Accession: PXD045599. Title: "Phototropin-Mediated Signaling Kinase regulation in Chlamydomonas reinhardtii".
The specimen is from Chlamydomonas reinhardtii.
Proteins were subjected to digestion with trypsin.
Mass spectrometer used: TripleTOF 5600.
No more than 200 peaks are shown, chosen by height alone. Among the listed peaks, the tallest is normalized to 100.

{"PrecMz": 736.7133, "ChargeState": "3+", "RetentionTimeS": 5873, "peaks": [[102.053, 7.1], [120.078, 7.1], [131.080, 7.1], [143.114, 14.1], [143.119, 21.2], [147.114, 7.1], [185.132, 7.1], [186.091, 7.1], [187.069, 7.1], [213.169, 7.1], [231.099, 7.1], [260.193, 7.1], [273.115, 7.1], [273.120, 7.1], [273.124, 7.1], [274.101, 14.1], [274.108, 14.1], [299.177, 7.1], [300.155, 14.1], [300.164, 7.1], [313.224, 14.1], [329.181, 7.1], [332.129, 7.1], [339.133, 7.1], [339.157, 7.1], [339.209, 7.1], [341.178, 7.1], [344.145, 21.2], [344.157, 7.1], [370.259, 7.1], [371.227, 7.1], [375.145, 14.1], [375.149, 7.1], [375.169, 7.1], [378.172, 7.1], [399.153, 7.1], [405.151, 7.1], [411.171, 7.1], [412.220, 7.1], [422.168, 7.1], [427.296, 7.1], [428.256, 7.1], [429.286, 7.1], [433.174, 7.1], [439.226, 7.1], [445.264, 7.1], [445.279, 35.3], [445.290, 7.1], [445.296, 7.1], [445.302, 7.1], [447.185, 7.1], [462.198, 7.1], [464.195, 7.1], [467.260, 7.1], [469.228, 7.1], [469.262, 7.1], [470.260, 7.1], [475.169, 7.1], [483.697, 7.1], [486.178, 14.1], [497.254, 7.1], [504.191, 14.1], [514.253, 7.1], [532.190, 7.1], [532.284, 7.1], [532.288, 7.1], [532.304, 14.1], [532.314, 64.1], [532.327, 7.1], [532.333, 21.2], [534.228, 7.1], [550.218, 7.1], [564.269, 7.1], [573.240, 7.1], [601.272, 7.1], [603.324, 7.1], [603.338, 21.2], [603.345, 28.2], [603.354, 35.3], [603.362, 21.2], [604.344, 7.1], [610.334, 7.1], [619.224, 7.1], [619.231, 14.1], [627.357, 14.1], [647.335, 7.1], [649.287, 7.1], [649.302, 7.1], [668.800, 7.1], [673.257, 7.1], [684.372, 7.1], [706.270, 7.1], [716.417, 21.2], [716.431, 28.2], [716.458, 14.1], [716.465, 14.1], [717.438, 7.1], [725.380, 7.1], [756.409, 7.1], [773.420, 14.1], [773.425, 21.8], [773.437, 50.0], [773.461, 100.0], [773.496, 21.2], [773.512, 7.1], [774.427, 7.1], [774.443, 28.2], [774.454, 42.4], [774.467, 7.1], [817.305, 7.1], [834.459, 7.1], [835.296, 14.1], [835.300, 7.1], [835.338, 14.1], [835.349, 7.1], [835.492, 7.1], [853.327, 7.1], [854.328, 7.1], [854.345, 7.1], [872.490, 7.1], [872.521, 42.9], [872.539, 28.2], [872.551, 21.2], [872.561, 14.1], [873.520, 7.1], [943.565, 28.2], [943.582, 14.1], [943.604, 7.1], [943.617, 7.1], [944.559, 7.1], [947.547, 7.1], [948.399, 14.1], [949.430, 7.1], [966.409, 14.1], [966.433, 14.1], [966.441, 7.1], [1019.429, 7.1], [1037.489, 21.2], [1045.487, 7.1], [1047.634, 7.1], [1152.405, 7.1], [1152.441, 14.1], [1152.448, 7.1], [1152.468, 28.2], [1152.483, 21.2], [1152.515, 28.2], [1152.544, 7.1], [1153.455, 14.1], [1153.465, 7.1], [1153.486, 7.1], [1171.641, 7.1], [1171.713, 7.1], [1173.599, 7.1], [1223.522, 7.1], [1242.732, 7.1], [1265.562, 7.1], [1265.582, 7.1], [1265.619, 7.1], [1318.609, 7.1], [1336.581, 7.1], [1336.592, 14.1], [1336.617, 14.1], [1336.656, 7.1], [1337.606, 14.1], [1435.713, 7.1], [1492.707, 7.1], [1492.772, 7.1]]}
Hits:
* SGETEDSFIADLAVGLASGQIK (firm)
Modified residues: none
Elemental formula: C95H154N24O36
Explained intensity: 31%
Cleavages seen: 16 of 21
Fragment matches: 120.078 is immonium F | 147.114 is y(1) | 260.193 is y(2) | 273.120 is int. SGQ | 274.101 is b(3) | 300.155 is int. IAD | 329.181 is int. GLAS | 344.157 is int. ASGQ | 371.227 is y(3)-NH3 | 375.149 is b(4) | 428.256 is y(4)-NH3 | 445.279 is y(4) | 475.169 is int. ETED | 486.178 is b(5)-H2O | 504.191 is b(5) | 532.314 is y(5) | 603.345 is y(6) | 604.344 is y(6) iso1 | 619.231 is b(6) | 716.431 is y(7) | 717.438 is y(7) iso1 | 773.461 is y(8) | 835.296 is b(8)-H2O | 853.327 is b(8) | 854.328 is b(8) iso1 | 872.521 is y(9) | 943.565 is y(10) | 948.399 is b(9)-H2O | 966.409 is b(9) | 1019.429 is b(10)-H2O | 1152.468 is b(11) | 1265.562 is b(12) | 1336.592 is b(13) | 1337.606 is b(13) iso1 | 1492.707 is b(15)